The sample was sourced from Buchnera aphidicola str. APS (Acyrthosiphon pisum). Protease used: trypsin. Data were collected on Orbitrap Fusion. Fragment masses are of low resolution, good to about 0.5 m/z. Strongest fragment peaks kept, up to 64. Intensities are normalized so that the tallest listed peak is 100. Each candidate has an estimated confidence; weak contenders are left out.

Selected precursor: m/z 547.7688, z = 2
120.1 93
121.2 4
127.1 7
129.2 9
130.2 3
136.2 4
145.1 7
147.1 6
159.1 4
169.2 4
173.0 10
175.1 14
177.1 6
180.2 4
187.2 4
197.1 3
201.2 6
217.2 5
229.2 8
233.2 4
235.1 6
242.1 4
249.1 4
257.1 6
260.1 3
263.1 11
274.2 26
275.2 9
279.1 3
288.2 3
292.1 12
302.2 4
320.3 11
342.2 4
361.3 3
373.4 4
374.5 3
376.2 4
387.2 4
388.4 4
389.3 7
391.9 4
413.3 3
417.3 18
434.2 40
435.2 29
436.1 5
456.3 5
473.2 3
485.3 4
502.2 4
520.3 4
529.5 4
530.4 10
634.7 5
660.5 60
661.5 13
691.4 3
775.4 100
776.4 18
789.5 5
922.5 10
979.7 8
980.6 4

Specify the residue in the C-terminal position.
K, that is, lysine.

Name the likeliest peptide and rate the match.
ATM[Oxidation]NGLVNMK
How sure: fairly high
Alternatives: none close

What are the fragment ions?
129.2  y1-H2O+
145.1  a2+
147.1  y1+
173.0  b2+
260.1  y2-H2O+
292.1  a3+
302.2  b3-H2O+
320.3  b3+
417.3  b4-NH3+
434.2  b4+
775.4  y7+
776.4  y7+ iso1
922.5  y8+

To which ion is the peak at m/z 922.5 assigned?
The signal at m/z 922.5 is annotated y8+: the last 8 residues (MNGLVNMK), charge 1+.

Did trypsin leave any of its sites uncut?
Missed sites: 0.

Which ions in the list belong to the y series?
y1, y7 and y8.

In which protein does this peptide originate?
Small ribosomal subunit protein uS5 (rpsE, P57574), residues 140 to 149.